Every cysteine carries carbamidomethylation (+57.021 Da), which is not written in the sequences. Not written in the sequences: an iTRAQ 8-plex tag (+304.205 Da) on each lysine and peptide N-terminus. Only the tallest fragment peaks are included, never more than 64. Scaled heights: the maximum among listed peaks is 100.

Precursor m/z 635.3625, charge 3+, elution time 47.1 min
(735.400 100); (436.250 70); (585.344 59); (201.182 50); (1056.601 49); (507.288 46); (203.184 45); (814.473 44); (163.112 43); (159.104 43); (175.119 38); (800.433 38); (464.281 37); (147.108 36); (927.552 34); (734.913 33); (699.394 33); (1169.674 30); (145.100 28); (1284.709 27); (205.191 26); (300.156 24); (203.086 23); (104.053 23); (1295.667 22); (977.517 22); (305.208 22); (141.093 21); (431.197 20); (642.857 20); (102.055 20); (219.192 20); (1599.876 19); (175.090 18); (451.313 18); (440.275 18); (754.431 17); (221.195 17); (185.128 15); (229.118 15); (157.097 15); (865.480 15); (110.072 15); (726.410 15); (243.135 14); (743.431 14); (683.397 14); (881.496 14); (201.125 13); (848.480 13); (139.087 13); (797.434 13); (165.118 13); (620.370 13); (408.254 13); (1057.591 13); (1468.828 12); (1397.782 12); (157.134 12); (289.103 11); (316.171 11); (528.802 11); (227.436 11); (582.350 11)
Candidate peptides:
- MLADLNTYLNK [0.80]
- MALDLNTYLNK [0.05]
The order of two neighbouring residues is in doubt.
Peak annotations (top candidate): Imm-M = 104.053 | LAD internal = 300.156 | a_1 = 408.254 | b_1 = 436.250 | y_1 = 451.313 | y_6++ = 528.802 | y_7++ = 585.344 | b_3 = 620.370 | y_8++ = 642.857 | y_10-NH3++ = 726.410 | y_10++ = 734.913 | b_4 = 735.400 | b_5 = 848.480 | y_6 = 1056.601 | y_7 = 1169.674 | y_8 = 1284.709 | y_10 = 1468.828

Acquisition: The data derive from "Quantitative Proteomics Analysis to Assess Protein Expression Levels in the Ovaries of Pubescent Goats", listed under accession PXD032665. Source organism: Capra hircus. Sample conditions: strain: Anhui white goat; material: ovary; itraq mix: prepubertal and pubertal ovaries. The sample was digested using trypsin. Spectra from Q Exactive HF.